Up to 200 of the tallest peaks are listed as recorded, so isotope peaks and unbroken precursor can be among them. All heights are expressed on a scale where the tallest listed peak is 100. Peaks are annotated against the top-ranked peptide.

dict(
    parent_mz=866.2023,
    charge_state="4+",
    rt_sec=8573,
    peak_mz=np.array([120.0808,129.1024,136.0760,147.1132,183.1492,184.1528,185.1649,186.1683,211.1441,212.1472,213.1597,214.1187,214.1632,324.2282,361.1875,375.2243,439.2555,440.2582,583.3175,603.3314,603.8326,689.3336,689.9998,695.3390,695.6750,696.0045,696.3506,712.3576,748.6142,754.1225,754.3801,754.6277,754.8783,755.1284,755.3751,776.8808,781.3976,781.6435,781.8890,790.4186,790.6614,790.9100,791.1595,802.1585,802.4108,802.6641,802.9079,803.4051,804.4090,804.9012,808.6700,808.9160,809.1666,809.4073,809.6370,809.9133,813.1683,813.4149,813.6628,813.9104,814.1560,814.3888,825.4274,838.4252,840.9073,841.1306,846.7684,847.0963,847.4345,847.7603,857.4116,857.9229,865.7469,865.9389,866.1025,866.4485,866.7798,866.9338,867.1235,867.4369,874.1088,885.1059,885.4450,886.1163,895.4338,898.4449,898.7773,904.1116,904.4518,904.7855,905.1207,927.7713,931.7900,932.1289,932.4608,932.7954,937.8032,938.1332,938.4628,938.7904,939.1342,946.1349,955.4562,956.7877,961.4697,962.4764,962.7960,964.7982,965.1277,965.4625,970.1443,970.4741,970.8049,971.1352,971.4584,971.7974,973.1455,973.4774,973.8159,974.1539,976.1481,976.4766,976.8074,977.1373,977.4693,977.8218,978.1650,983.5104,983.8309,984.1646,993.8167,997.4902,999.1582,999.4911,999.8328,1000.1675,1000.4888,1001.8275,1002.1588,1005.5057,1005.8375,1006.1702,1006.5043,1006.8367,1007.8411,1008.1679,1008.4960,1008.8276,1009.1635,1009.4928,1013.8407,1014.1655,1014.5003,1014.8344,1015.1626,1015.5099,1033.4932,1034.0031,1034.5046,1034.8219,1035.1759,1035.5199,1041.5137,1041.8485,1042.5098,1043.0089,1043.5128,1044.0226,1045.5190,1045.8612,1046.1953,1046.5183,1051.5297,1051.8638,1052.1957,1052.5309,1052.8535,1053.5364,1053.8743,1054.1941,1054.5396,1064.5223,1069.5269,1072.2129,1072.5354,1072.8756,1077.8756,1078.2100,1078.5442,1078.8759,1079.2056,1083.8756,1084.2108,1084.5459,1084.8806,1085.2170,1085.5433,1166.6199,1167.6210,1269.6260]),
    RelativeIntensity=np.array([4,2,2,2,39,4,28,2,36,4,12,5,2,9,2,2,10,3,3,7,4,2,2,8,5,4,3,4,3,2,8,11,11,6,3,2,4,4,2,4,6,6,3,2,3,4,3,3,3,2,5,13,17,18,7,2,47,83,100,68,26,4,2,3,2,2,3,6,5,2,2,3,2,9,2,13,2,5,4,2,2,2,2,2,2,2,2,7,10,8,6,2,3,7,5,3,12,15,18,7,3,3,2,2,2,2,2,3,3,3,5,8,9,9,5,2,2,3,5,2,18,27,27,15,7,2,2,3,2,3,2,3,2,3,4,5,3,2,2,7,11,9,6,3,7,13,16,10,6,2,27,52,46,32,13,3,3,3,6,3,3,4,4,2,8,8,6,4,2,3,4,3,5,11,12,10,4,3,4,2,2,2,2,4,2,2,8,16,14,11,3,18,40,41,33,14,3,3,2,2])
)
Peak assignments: y1-H2O+ = 129.1024; Imm-Y = 136.0760; y1+ = 147.1132; a2+ = 185.1649; a2+ isotope = 186.1683; b2+ = 213.1597; b2+ isotope = 214.1632; internal-PLL = 324.2282; y3+ = 375.2243; internal-PLLD = 439.2555; internal-PLLD isotope = 440.2582; y9++ = 603.3314; y9++ isotope = 603.8326; y17+++ = 695.3390; y17+++ isotope = 695.6750; y17+++ 2nd isotope = 696.0045; y28++++ = 813.1683; y28++++ isotope = 813.4149; y28++++ 2nd isotope = 813.6628; y28++++ 3rd isotope = 813.9104; y21+++ = 846.7684; y21+++ isotope = 847.0963; y21+++ 2nd isotope = 847.4345; y22+++ = 885.1059; y22+++ isotope = 885.4450; y23+++ = 904.1116; y23+++ isotope = 904.4518; y23+++ 2nd isotope = 904.7855; y23+++ 3rd isotope = 905.1207; y24+++ = 937.8032; y24+++ isotope = 938.1332; y24+++ 2nd isotope = 938.4628; y24+++ 3rd isotope = 938.7904; y25+++ = 976.1481; y25+++ isotope = 976.4766; y25+++ 2nd isotope = 976.8074; y25+++ 3rd isotope = 977.1373; y26+++ = 1013.8407; y17-H2O++ = 1033.4932; y17-H2O++ isotope = 1034.0031; y17-H2O++ 2nd isotope = 1034.5046; y17++ = 1042.5098; y17++ isotope = 1043.0089; y17++ 2nd isotope = 1043.5128; y17++ 3rd isotope = 1044.0226; y27+++ = 1051.5297; y27+++ isotope = 1051.8638; y27+++ 2nd isotope = 1052.1957; y27+++ 3rd isotope = 1052.5309; y28+++ = 1083.8756; y28+++ isotope = 1084.2108; y28+++ 2nd isotope = 1084.5459; y28+++ 3rd isotope = 1084.8806
Candidate peptides:
1. LVPLLDTGDIIIDGGNSEYRDTTRRC(cam)RDLK (confidence 0.90)
Modified residues: carbamidomethylation on C26
Mass error: +2.0 ppm
Intensity explained: 49%
Cleavages seen: 12 of 29
From protein: 6-phosphogluconate dehydrogenase, decarboxylating (PGD, P52209)
Protein positions: 88-117
Observed mass: 3460.780 Da

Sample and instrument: Source organism: Homo sapiens. Recorded for this sample: method: Q Exactive, LC-MS/MS. Proteolytic enzyme: trypsin. The technique used to fragment the peptides was HCD.